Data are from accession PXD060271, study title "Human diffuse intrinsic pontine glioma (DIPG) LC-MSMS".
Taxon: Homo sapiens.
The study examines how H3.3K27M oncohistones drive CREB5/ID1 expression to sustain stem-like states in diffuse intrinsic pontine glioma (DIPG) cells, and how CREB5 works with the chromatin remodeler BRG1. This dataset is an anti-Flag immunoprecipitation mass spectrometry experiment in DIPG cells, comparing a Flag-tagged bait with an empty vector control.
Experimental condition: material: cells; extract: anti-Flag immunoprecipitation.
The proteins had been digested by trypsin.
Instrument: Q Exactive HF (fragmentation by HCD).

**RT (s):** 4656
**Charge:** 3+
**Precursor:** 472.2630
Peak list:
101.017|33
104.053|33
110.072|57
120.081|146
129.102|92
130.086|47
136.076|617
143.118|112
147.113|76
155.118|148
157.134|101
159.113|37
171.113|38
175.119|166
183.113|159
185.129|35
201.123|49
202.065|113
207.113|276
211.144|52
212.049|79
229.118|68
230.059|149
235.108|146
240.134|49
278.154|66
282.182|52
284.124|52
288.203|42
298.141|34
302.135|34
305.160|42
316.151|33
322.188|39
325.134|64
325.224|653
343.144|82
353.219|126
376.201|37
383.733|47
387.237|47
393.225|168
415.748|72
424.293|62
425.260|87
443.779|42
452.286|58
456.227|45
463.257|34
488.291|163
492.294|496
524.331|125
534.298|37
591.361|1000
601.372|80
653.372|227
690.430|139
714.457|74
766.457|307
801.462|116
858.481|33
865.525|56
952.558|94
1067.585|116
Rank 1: YAIDSVLEVHIR
Confidence: 0.99
Chemical formula: C64H103N17O19
Explained intensity: 32%
Backbone bonds with an ion: 10 of 11
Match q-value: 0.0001
From protein: Intermembrane lipid transfer protein VPS13C (VPS13C, Q709C8)
Neutral mass: 1413.767 Da
Residues whose order the peaks leave open: Y1-A2
Peak assignments: imm H = 110.072; imm Y = 136.076; y1 = 175.119; a2 = 207.113; b2 = 235.108; internal DSV-H2O = 284.124; y2 = 288.203; internal IDS-H2O = 298.141; internal DSV = 302.135; internal IDS = 316.151; y6^2 = 383.733; y3 = 425.260; y4 = 524.331; y9^2 = 534.298; y5 = 653.372; y6 = 766.457; y7 = 865.525; y8 = 952.558; y9 = 1067.585